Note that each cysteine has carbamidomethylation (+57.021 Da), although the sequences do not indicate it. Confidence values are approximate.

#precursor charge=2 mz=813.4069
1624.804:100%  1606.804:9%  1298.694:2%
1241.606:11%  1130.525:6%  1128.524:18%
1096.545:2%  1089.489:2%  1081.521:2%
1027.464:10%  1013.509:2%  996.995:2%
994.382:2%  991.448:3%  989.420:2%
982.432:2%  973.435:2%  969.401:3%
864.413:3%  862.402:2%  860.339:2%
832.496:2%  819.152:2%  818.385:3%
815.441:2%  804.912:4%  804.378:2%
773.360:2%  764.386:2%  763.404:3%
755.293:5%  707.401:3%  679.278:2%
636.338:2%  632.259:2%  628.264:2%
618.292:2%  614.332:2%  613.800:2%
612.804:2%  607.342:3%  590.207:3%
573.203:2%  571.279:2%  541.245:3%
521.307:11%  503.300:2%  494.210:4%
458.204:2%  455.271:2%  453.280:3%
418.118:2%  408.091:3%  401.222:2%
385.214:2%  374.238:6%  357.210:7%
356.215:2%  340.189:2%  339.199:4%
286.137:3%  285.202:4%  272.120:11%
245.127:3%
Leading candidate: VDGLLTCCSVFINK
ID confidence: firm
Alternatives: none found
Mods: only the fixed ones
Formula: C70H116N18O22S2
Error: +2.4 ppm
Bond coverage: 7 of 13
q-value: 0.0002
Taxon: Mus musculus
Measured neutral mass: 1624.799 Da
Stretches of unproven order: V1-G3, S9-V10, I12-K14
Ions assigned: 272.120 = b3; 286.137 = int DGL; 357.210 = y3-NH3; 374.238 = y3; 385.214 = b4; 503.300 = y4-H2O; 521.307 = y4; 707.401 = y6; 1027.464 = y8; 1128.524 = y9; 1241.606 = y10

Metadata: Taxonomy: Mus musculus. Experimental condition: material: sperm from caudal epididymis; time: 8 weeks old; multiplexed genotypes: Tmem232 knockout and wild type. The digestion used trypsin. MS instrument: timsTOF Pro. Processing: isotope clusters collapsed and converted to charge 1; other peaks left as measured.